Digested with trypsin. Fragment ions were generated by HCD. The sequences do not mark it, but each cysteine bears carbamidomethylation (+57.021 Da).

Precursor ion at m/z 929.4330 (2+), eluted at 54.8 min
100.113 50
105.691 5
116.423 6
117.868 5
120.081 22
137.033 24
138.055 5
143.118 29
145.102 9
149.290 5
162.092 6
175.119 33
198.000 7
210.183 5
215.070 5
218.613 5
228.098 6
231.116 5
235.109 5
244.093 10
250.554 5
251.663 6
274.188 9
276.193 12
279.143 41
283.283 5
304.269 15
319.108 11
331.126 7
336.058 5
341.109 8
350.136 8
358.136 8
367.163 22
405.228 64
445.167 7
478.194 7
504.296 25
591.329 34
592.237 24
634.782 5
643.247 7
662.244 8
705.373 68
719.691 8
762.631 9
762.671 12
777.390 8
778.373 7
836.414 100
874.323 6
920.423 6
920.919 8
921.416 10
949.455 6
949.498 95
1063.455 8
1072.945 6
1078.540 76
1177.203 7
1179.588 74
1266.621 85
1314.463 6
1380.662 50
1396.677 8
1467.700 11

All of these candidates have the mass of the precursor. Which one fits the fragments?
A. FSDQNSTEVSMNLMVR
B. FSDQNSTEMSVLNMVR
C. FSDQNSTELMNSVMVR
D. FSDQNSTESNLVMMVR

The peptide is FSDQNSTELMNSVMVR (C).

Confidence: 0.99
Marked peaks: 836.41 (y7), 949.50 (y8), 1266.62 (y11), 1078.54 (y9), 1179.59 (y10), 705.37 (y6), 405.23 (y3), 1380.66 (y12), 591.33 (y5), 175.12 (y1), 504.30 (y4), 592.24 (b5), 120.08 (F immonium), 921.42 (precursor-NH3 2+ iso1), 244.09 (int. DQ), 274.19 (y2), 350.14 (b3), 662.24 (b6-NH3), 920.92 (precursor-NH3 2+), 358.14 (int. DQN), 478.19 (b4), 331.13 (int. SDQ), 445.17 (int. SDQN), 920.42 (precursor-H2O 2+), 231.12 (int. VM), 235.11 (b2)